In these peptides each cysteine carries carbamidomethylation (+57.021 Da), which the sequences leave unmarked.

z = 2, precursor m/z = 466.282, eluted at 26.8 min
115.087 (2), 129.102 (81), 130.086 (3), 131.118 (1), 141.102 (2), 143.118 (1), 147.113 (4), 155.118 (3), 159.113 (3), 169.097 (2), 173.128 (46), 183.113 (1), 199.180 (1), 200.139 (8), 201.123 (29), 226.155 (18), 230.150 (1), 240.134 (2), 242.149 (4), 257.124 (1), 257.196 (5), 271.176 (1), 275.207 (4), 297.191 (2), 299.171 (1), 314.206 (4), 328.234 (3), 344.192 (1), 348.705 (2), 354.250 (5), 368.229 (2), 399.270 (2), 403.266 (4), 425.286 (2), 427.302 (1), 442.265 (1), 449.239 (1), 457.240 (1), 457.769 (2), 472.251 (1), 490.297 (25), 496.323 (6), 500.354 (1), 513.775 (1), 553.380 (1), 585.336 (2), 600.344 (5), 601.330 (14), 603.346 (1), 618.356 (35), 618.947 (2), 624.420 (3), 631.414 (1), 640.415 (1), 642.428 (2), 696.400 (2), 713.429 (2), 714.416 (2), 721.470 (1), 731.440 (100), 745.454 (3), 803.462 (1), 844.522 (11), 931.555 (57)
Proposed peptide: SLLQSGAKK, 0.99
PTMs: none
Theoretical neutral mass: 930.5498 Da
Matched intensity: 83%
Bonds covered: 7 of 8
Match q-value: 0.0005
Protein match: Myb-binding protein 1A (MYBBP1A, Q9BQG0)
Order taken from the database: G6-A7
Annotated peaks: {"731.440": "y7", "129.102": "y1-H2O", "931.555": "p", "173.128": "a2", "618.356": "y6", "201.123": "b2", "490.297": "y5", "601.330": "y6-NH3", "844.522": "y8", "200.139": "int. AK", "257.196": "y2-H2O", "600.344": "y6-H2O", "147.113": "y1", "275.207": "y2", "314.206": "b3", "403.266": "y4", "242.149": "int. LQ", "328.234": "y3-H2O", "130.086": "y1-NH3", "457.769": "p-NH3(2+)", "714.416": "y7-NH3", "713.429": "y7-H2O", "442.265": "b4", "344.192": "int. SGAK", "183.113": "b2-H2O"}

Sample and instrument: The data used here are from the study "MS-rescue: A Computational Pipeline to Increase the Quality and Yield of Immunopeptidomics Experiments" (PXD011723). The sample under study is from Homo sapiens. Detergent lysis, W6/32 anti-HLA class I immunoprecipitation, acid elution, reversed-phase prefractionation pooled into two fractions (odd/even), nano-UPLC-MS/MS on Orbitrap Fusion Lumos, unspecific cleavage, label-free. Sample conditions: strain: Jurkat; material: cells; health: T-cell acute lymphoblastic leukemia; treatment: lysis with Triton X-100; dose: 0.113% (w/v); detergent concentration: high relative to critical micelle concentration; extract: HLA class I immunoprecipitation (W6/32); fraction: pooled odd fractions. The samples were not digested with a protease. Run on Orbitrap Fusion Lumos.